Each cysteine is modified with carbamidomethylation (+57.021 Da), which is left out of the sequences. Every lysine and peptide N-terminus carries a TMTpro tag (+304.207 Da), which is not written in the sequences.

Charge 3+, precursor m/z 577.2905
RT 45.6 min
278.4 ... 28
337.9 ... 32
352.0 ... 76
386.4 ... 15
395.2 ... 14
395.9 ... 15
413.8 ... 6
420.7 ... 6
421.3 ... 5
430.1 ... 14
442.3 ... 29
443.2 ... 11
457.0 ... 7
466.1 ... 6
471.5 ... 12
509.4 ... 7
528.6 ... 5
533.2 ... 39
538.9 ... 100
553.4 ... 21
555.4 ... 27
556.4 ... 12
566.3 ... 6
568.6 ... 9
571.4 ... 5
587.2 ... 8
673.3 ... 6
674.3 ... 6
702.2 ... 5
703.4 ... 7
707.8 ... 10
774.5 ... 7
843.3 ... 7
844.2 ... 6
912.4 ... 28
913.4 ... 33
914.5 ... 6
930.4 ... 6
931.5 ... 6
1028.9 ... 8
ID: HLFSS(ph)TENLAAR (confidence 65%) or HLFSST(ph)ENLAAR (confidence 15%) or HLFS(ph)STENLAAR (confidence 15%)
Annotation, taking the likeliest candidate:
y6 673.3
y7 774.5
y8²⁺ 471.5
b1 442.3
b2 555.4
b2²⁺ 278.4
b3²⁺ 352.0
b4²⁺ 395.2
b9²⁺ 707.8
y8-H3PO4 843.3
y9-H3PO4 930.4
b4-H2O²⁺ 386.4
a3 674.3
y4 or b5-H3PO4²⁺ 430.1
precursor-H2O³⁺ 571.4
b1+i 443.2
b2+i 556.4

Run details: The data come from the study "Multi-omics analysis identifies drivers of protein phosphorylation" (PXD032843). This sample is of Mus musculus origin. Sample details: strain: Collaborative Cross strains (mixed in multiplex); material: kidney; treatment: fasted 6 hours; extract: Fe-NTA phosphopeptide enrichment; multiplexed samples: male and female mice of 58 Collaborative Cross strains plus pooled reference. Protease used: trypsin. Note that fragmentation was by CID. Fragment masses are of low resolution, good to about 0.5 m/z.